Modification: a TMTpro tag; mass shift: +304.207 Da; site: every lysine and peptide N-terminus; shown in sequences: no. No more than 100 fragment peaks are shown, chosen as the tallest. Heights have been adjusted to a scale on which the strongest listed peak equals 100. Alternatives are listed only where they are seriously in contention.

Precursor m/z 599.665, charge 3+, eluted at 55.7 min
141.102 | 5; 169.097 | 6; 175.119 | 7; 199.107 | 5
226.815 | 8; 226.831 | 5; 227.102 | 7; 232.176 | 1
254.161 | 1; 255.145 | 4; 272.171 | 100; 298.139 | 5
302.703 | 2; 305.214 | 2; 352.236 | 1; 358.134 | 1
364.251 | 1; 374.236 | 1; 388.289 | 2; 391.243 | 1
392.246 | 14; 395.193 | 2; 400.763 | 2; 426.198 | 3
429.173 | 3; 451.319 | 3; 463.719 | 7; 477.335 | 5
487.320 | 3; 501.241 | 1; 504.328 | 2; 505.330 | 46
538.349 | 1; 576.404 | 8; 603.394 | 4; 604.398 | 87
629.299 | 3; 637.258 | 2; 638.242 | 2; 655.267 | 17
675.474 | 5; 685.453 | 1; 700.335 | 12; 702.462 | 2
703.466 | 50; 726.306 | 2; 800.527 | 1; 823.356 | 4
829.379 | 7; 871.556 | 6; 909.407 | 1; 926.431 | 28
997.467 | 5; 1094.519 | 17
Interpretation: SIVVPAPEAQNDPR (firm, 99%)
Molecular formula: C72[13C]7H130N20[15N]2O25; Explained intensity: 91%; Backbone bonds with an ion: 12 of 13; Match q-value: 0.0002; Observed mass: 1795.973 Da; Order taken from the database: N11-D12
Ions assigned:
m/z 175.119: y1
m/z 272.171: y2
m/z 501.241: y4
m/z 629.299: y5
m/z 700.335: y6
m/z 829.379: y7
m/z 926.431: y8
m/z 463.719: y8 2+
m/z 997.467: y9
m/z 1094.519: y10
m/z 392.246: b1
m/z 505.330: b2
m/z 604.398: b3
m/z 703.466: b4
m/z 871.556: b6
m/z 254.161: y2-H2O
m/z 255.145: y2-NH3
m/z 909.407: y8-NH3
m/z 487.320: b2-H2O
m/z 685.453: b4-H2O
m/z 364.251: a1
m/z 477.335: a2
m/z 576.404: a3
m/z 675.474: a4
m/z 141.102: int PA-CO
m/z 169.097: int PA
m/z 199.107: int PE-CO
m/z 227.102: int PE
m/z 298.139: int APE
m/z 358.134: int QND
m/z 395.193: int PAPE
m/z 426.198: int PEAQ
m/z 429.173: int AQND
m/z 655.267: int PEAQND
m/z 305.214: whole tag

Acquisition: The protease used was trypsin. What were the spectra measured on? Orbitrap Fusion Lumos.